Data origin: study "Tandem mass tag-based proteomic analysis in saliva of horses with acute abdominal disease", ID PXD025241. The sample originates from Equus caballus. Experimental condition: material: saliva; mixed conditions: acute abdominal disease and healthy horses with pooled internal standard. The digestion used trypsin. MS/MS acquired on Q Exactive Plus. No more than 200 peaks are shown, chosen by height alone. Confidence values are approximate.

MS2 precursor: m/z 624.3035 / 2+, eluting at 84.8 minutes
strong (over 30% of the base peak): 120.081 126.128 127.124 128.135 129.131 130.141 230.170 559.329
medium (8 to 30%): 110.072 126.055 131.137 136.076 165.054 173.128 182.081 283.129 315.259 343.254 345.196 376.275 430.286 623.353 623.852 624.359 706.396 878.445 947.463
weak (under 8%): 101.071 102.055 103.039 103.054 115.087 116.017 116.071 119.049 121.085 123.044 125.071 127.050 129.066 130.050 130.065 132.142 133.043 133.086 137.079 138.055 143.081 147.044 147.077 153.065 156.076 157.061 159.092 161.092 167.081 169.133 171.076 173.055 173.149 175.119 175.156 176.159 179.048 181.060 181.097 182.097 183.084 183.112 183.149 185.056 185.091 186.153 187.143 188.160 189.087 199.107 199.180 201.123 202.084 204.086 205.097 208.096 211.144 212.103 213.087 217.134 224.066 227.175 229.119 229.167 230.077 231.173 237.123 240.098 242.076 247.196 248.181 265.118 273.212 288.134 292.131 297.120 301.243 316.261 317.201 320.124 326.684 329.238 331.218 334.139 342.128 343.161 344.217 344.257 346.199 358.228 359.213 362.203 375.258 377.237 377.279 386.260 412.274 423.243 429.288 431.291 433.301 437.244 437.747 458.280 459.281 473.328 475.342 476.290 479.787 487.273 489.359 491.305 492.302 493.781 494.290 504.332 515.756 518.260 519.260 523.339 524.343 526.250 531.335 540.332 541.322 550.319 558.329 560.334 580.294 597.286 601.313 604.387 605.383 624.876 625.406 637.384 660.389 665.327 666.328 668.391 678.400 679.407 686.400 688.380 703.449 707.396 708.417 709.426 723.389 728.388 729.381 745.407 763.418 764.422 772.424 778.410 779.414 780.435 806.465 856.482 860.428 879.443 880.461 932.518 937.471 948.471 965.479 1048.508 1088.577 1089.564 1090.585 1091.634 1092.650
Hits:
1. [TMT6plex]-ISEFGDSTY (99%)
Mods: a TMT 6/10/11-plex tag on the N-terminus | Matched intensity: 58% | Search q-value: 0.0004 | Termini: one end was not made by the enzyme
Explained peaks: {"102.055": "imm. E", "120.081": "imm. F", "121.085": "imm. F M+1", "126.128": "reporter ion", "127.124": "reporter ion", "128.135": "reporter ion", "129.131": "reporter ion", "130.141": "reporter ion", "131.137": "reporter ion", "132.142": "reporter ion M+1", "136.076": "imm. Y", "137.079": "imm. Y M+1", "182.081": "y1", "183.084": "y1 M+1", "230.170": "tag ion", "231.173": "tag ion M+1", "265.118": "y2-H2O", "283.129": "y2", "315.259": "a1", "316.261": "a1 M+1", "320.124": "internal FGD", "334.139": "internal EFG", "343.254": "b1", "344.257": "b1 M+1", "412.274": "b2-H2O", "430.286": "b2", "431.291": "b2 M+1", "531.335": "a3", "541.322": "b3-H2O", "559.329": "b3", "560.334": "b3 M+1", "678.400": "a4", "679.407": "a4 M+1", "688.380": "b4-H2O", "706.396": "b4", "707.396": "b4 M+1", "745.407": "b5-H2O", "763.418": "b5", "764.422": "b5 M+1", "860.428": "b6-H2O", "878.445": "b6", "879.443": "b6 M+1", "947.463": "b7-H2O", "948.471": "b7-H2O M+1", "965.479": "b7", "1048.508": "b8-H2O"}